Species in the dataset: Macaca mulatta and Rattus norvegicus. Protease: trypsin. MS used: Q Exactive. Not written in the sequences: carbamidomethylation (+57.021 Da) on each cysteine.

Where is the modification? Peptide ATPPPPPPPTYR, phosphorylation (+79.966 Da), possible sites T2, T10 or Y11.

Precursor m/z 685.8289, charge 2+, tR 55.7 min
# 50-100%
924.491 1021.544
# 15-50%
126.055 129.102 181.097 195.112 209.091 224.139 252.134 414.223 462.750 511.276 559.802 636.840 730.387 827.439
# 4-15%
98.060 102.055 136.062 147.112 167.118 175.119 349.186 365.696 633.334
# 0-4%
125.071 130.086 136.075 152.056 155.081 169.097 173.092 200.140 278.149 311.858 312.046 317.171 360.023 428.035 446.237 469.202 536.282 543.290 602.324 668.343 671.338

AT(+79.97)PPPPPPPTYR, modified at T2. It is T2, and not T10, that fits y7 at 827.439, y8 at 924.491 and y9 at 1021.544. For y7 at 827.439, y8 at 924.491 and y9 at 1021.544, T2 gives a match and placement on Y11 gives none.

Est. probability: 0.99
Fragment matches: Y immonium = 136.075 | b2-98 = 155.081 | int(PP-28) = 167.118 | y1 = 175.119 | int(PP) = 195.112 | b3-98 = 252.134 | b4-98 = 349.186 | y6^2 = 365.696 | y7^2 = 414.223 | b5-98 = 446.237 | y8^2 = 462.750 | y9^2 = 511.276 | y4 = 536.282 | b6-98 = 543.290 | y10^2 = 559.802 | y5 = 633.334 | p-98^2 = 636.840 | y6 = 730.387 | y7 = 827.439 | y8 = 924.491 | y9 = 1021.544